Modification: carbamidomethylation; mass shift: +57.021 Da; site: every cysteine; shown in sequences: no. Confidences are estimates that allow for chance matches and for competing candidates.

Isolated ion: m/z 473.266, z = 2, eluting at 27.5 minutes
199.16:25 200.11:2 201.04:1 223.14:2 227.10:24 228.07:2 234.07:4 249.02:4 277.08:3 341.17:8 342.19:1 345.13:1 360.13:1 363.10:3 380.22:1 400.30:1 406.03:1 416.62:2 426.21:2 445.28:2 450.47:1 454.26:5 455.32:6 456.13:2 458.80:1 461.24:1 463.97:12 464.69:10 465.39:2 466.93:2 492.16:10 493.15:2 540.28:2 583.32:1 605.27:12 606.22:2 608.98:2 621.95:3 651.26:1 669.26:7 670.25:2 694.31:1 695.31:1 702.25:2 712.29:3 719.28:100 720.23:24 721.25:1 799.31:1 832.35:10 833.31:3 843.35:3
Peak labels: 234.07 is y2 +SK; 363.10 is y3 +E; 492.16 is y4 +E; 605.27 is y5 +L; 719.28 is y6 +N; 832.35 is y7 +L; 416.62 is y7^2+; 227.10 is b2 +IL; 341.17 is b3 +N; 454.26 is b4 +L; 712.29 is b6 +EE; 702.25 is y6-NH3; 199.16 is a2; 426.21 is a4; 463.97 is parent-H2O^2+; 493.15 is y4 13C; 606.22 is y5 13C; 720.23 is y6 13C; 833.31 is y7 13C
Hits: {"ILNLEESK": 0.99}
Modifications: none | Matched intensity: 77% | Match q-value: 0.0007 | Precursor neutral mass: 944.517 Da | Termini: one end was not made by the enzyme | Residues whose order the peaks leave open: S7-K8

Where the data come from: Recorded with CID fragmentation (instrument: Orbitrap Fusion ETD). Fragments were measured at unit resolution, so match them within 0.5 m/z. The sample consists of synthetic peptides.